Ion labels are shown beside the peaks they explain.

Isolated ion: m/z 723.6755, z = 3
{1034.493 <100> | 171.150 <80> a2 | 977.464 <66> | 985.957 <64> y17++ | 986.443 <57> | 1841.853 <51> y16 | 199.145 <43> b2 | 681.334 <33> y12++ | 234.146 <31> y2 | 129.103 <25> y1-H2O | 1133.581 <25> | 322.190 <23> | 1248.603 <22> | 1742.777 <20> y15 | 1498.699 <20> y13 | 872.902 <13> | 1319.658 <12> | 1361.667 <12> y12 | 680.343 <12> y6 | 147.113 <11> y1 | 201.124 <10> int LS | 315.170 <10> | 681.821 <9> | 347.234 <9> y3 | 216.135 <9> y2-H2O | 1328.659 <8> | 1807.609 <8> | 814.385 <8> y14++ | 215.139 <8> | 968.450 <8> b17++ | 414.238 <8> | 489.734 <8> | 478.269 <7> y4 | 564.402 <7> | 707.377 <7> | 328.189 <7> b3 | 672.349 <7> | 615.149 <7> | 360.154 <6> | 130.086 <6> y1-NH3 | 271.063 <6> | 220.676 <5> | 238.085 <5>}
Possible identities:
1. VVEVDEHPRPDTN(deam)SDMLSK, 0.90
Modified residues: deamidation on N13
Theoretical neutral mass: 2168.0056 Da
Precursor mass error: -0.4 ppm
Matched intensity: 52%
Cleavages seen: 11 of 18
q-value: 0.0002
Source protein: 3-ketoacyl-CoA thiolase, mitochondrial-like (LOC113502219, A0A7E5WH75)
Residues: 220-238
Species: Trichoplusia ni
Order not fixed by the main ion series: P8-N13, S14-D15

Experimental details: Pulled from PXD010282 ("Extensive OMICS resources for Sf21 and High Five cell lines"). The study covers Spodoptera frugiperda and Trichoplusia ni. Sample details: strain: High Five; material: cells; extract: tryptic peptides, high pH reversed-phase prefractionated; method: MaxQuant Andromeda peak list, HCD FTMS. Cleavage enzyme: trypsin. The peak lists were processed by MaxQuant, which moves fragments of known charge to their 1+ m/z.